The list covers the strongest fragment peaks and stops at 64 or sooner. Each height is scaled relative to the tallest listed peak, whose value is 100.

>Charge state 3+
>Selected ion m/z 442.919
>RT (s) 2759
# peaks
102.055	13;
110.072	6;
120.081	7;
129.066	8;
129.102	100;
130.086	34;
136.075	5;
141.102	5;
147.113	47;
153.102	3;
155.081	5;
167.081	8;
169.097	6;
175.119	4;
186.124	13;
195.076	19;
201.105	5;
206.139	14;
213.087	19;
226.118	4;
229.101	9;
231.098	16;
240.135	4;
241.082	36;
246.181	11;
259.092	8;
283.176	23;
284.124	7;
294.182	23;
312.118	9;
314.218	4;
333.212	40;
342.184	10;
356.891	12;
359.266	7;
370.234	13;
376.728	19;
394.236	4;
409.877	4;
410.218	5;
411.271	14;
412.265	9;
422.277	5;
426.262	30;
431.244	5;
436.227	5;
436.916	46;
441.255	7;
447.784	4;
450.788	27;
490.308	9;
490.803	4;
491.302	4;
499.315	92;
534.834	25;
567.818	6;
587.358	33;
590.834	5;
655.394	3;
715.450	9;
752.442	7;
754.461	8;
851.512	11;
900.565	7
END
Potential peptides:
1. EEAPGKKPMLVK (prob. 99%)
Monoisotopic mass: 1325.7377 Da
Matched intensity: 75%
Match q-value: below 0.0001
Protein: 60S ribosomal protein L7a (NEMVEDRAFT_v1g236492, A7RN14)
Protein's organism: Nematostella vectensis
Measured neutral mass: 1325.735 Da
Order not fixed by the main ion series: none
Identified fragments:
y1 +K	147.113
y2 +V	246.181
y3 +L	359.266
y4 +M	490.308
y5 +P	587.358
y5 2+	294.182
y6 +K	715.450
y7 2+ +K	422.277
y8 +G	900.565
y8 2+	450.788
y9 2+ +P	499.315
y9 3+	333.212
y10 2+ +A	534.834
y10 3+	356.891
b2 +EE	259.092
y1-H2O	129.102
y1-NH3	130.086
y9-NH3 2+	490.803
b2-H2O	241.082
b3-H2O	312.118
b8-H2O 2+	410.218
a1	102.055
a2	231.098
precursor-H2O 3+	436.916
internal AP-CO	141.102
internal PG	155.081
internal AP	169.097
internal GK	186.124
internal PM-CO	201.105
internal APG	226.118
internal PM	229.101
internal PGK	283.176
internal GKK	314.218
internal PML	342.184
internal PGKK	411.271
internal PMLV	441.255
y9-NH3 2+ isotope	491.302

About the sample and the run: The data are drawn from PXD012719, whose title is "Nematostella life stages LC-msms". The sample was sourced from Nematostella vectensis. The protease used was trypsin. MS instrument: Q Exactive | fragmentation: HCD.